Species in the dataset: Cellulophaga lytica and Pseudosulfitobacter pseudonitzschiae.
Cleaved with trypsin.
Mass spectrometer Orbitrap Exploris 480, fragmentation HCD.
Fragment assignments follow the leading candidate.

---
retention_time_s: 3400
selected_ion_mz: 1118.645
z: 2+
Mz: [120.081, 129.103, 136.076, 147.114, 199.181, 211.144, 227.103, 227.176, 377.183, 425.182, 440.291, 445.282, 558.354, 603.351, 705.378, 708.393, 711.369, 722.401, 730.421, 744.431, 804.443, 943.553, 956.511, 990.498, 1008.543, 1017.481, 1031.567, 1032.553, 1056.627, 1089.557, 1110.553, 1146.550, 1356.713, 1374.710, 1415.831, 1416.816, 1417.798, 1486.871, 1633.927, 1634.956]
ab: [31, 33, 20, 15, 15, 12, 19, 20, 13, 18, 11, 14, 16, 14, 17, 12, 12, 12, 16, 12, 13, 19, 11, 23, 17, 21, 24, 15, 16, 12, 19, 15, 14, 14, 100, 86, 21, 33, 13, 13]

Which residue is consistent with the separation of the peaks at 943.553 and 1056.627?
The spacing of 113.074 matches leucine or isoleucine (L/I), whose residue mass is 113.084.

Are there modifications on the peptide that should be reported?
No, none to report.

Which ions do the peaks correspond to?
120.081: imm. F
129.103: y1-H2O
136.076: imm. Y
147.114: y1
199.181: a2
227.176: b2
377.183: VNY internal
425.182: NYF internal
440.291: b4
445.282: y4
558.354: y5
603.351: b5
804.443: b7-NH3
943.553: y9
1056.627: y10
1415.831: y13
1486.871: y14
1633.927: y15

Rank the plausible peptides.
LLVNYFAPYVLTNGLLANLK, probability 99%

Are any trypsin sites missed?
No missed sites.

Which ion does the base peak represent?
Assignment for m/z 1415.831: y13, i.e. the last 13 residues (PYVLTNGLLANLK), charge 1+.